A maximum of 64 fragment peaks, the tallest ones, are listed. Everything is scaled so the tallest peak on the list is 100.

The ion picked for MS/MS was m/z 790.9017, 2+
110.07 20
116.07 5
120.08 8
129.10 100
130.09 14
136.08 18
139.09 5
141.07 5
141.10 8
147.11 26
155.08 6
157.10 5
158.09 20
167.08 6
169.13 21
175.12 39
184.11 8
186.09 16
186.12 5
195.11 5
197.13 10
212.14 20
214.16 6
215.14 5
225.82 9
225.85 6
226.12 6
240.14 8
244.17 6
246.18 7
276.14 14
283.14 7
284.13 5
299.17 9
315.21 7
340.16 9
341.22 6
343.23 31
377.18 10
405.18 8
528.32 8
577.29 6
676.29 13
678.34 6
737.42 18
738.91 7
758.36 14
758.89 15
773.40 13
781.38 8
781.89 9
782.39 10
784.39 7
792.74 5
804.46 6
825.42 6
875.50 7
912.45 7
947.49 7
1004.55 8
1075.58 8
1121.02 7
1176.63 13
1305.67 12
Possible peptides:
1. M(ox)KETAEAYLGQPVK | secure
Modified residues: oxidation on M1; Molecular formula: C69H113N17O23S; Error: -1.7 ppm; Matched intensity: 46%; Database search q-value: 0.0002
Annotation: 129.10 = y1-H2O | 130.09 = y1-NH3 | 136.08 = imm Y | 147.11 = y1 | 212.14 = b2-CH4SO | 246.18 = y2 | 276.14 = b2 | 283.14 = internal GQP | 299.17 = internal LGQ | 343.23 = y3 | 377.18 = a3 | 405.18 = b3 | 528.32 = y5 | 781.89 = p-H2O^2+ | 782.39 = p-NH3^2+ | 804.46 = y7 | 875.50 = y8 | 1004.55 = y9 | 1075.58 = y10 | 1176.63 = y11 | 1305.67 = y12

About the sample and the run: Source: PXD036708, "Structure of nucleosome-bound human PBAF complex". Sample organism: Homo sapiens. Sample details: strain: Expi293F; material: purified recombinant PBAF complex bound to acetylated nucleosome; treatment: DSS cross-linking with ADP-BeF3. Cleaved with trypsin. Fragmentation was carried out by HCD, with Q Exactive as the instrument.